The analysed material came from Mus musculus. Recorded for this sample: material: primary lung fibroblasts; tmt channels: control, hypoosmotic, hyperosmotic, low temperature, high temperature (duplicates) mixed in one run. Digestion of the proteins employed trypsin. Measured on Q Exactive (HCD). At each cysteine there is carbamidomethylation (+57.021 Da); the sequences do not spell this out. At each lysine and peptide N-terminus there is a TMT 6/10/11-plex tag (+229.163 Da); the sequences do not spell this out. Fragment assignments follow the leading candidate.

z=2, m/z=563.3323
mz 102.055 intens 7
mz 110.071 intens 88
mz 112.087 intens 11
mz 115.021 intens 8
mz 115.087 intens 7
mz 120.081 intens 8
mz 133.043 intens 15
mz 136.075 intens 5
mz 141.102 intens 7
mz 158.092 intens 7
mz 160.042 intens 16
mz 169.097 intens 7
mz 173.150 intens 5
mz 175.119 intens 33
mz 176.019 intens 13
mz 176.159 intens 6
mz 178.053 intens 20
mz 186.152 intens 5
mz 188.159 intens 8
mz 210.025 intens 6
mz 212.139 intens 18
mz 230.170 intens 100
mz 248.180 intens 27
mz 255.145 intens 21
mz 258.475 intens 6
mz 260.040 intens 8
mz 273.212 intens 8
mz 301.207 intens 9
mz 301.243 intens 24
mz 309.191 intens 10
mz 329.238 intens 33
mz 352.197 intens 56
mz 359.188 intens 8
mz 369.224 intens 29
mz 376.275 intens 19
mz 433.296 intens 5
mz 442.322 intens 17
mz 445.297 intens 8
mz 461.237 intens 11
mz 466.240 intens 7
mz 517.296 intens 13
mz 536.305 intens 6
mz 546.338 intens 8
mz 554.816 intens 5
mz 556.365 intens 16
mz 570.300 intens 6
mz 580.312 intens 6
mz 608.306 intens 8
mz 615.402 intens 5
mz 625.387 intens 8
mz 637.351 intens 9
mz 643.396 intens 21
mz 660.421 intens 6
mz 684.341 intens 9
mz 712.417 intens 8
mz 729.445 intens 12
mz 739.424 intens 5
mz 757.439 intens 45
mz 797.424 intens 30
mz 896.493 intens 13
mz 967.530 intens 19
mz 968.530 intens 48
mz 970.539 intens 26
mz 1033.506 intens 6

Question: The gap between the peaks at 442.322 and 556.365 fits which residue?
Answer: Taking the difference yields 114.043, in agreement with asparagine (N), residue mass 114.043.

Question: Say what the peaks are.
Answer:
175.119 y1
369.224 y3
570.300 y5
684.341 y6
797.424 y7
329.238 b1
442.322 b2
556.365 b3
643.396 b4
757.439 b5
158.092 y1-17
255.145 y2-17
352.197 y3-17
466.240 y4-17
625.387 b4-18
739.424 b5-18
301.243 a1
615.402 a4
729.445 a5
554.816 parent-17^2
112.087 immonium R-17
230.170 intact tag

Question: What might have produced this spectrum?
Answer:
1) VLNSNPPR, probability 99%

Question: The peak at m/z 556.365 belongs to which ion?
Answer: The identity of the m/z 556.365 peak is b3: the first 3 residues (VLN), charge 1+.

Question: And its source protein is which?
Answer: Nucleoporin NDC1 (Ndc1, Q8VCB1), residues 319 to 326.

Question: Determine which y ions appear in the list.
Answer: y1, y3, y5, y6 and y7.